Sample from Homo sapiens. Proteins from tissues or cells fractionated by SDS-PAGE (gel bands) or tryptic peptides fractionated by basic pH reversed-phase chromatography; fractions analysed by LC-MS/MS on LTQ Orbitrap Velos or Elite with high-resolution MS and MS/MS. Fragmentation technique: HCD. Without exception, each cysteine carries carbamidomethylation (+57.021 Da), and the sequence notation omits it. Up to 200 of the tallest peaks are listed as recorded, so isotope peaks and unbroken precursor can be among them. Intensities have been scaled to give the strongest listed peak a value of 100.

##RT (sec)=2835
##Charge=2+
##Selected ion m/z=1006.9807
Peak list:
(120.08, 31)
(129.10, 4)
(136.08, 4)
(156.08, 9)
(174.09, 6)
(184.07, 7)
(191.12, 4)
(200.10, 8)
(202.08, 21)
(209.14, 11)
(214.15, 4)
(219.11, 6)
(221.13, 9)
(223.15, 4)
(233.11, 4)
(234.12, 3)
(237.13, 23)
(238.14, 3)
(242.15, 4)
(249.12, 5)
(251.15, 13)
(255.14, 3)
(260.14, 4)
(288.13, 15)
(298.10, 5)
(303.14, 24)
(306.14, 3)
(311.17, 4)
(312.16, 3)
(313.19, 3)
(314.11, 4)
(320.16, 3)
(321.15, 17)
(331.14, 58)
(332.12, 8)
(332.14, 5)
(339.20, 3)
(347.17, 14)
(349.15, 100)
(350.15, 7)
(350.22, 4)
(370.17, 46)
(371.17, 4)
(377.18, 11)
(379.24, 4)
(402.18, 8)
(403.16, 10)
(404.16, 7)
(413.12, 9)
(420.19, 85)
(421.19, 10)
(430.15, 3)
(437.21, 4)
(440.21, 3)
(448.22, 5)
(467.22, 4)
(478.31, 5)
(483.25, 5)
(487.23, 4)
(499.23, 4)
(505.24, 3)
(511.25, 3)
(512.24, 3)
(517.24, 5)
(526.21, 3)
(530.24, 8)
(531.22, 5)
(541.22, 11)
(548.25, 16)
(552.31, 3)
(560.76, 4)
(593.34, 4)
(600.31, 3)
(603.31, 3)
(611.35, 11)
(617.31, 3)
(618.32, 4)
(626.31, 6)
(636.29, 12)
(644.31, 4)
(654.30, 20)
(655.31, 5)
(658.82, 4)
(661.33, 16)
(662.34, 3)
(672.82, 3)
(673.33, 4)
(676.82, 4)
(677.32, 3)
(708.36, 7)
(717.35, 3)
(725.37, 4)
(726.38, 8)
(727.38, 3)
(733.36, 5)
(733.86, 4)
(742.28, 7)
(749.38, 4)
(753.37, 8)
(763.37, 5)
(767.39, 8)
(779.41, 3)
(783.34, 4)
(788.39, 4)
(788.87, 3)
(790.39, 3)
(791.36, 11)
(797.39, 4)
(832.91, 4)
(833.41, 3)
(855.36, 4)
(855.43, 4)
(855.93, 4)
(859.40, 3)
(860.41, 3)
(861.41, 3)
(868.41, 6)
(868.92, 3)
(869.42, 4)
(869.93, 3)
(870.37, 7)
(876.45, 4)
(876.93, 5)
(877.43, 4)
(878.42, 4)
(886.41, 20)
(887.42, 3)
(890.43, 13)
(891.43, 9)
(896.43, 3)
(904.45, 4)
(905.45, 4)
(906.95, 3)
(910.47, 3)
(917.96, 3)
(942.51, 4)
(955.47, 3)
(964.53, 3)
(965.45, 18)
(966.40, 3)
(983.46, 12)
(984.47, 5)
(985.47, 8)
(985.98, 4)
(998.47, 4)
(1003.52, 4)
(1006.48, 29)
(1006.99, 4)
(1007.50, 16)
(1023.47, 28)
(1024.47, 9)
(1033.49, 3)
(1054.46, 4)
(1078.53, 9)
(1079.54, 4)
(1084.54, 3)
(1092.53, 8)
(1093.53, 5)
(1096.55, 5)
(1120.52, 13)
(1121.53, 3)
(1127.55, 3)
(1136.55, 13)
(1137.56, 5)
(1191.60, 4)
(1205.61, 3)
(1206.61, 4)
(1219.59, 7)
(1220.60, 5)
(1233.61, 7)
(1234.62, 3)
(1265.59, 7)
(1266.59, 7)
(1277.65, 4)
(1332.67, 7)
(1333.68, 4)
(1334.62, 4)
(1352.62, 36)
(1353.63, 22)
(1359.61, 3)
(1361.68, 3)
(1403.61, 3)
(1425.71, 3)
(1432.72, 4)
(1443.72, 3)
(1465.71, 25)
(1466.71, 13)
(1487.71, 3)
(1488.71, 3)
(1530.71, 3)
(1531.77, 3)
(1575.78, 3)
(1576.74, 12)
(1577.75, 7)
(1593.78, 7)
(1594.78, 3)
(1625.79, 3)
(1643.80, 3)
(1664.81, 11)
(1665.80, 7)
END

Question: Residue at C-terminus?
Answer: Residue: aspartate (D).

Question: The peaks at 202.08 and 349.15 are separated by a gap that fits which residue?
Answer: The spacing of 147.07 matches phenylalanine (F), whose residue mass is 147.07.

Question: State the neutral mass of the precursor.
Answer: With 1.00728 as the proton mass, (m/z − 1.00728) × 2 = 2011.947 Da.

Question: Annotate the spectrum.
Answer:
ion	m/z
immonium F	120.08
a2	174.09
b2-H2O	184.07
int(FA-CO)	191.12
int(AQ)	200.10
b2	202.08
int(HV-CO)	209.14
int(QL-CO)	214.15
int(FA)	219.11
int(TF-CO)	221.13
int(LH-CO)	223.15
y2	233.11
int(HV)	237.13
int(HV) iso1	238.14
int(QL)	242.15
int(TF)	249.12
int(LH)	251.15
int(HC)	298.10
int(AQL)	313.19
int(TFA)	320.16
a3	321.15
b3-H2O	331.14
b3-H2O iso1	332.14
int(FAQ)	347.17
b3	349.15
b3 iso1	350.15
int(LHV)	350.22
y3	370.17
y3 iso1	371.17
int(KLH)	379.24
b4-H2O	402.18
int(CDK)	404.16
int(HCD)	413.12
b4	420.19
b4 iso1	421.19
int(TFAQ)	448.22
int(SELH)	467.22
int(KLHV)	478.31
y4	483.25
y8++	512.24
int(CDKL)	517.24
int(LHCD)	526.21
b5-H2O	530.24
b5-NH3	531.22
int(HCDK)	541.22
b5	548.25
y5-H2O	593.34
y5	611.35
b6	661.33
b6 iso1	662.34
y11++	676.82
y11++ iso1	677.32
y6-H2O	708.36
y6	726.38
y6 iso1	727.38
y12++	733.36
y12++ iso1	733.86
y13-H2O++	788.39
y13-NH3++	788.87
y13++	797.39
y14++	832.91
y14++ iso1	833.41
b8-H2O	859.40
y7	886.41
y7 iso1	887.42
prec-NH3++	998.47
y8	1023.47
y8 iso1	1024.47
b10	1127.55
y9	1136.55
y10	1265.59
y10 iso1	1266.59
y11-H2O	1334.62
y11	1352.62
y11 iso1	1353.63
y12	1465.71
y12 iso1	1466.71
y13-NH3	1576.74
y13-NH3 iso1	1577.75
y13	1593.78
y13 iso1	1594.78
y14	1664.81
y14 iso1	1665.80

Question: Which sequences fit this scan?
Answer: (carb)-GTFAQLSELHCDKLHVD [very strong, 99%]

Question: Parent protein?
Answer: Hemoglobin subunit gamma-2 (HBG2, P69892), residues 84 to 100; number of other genes with the same peptide: 1.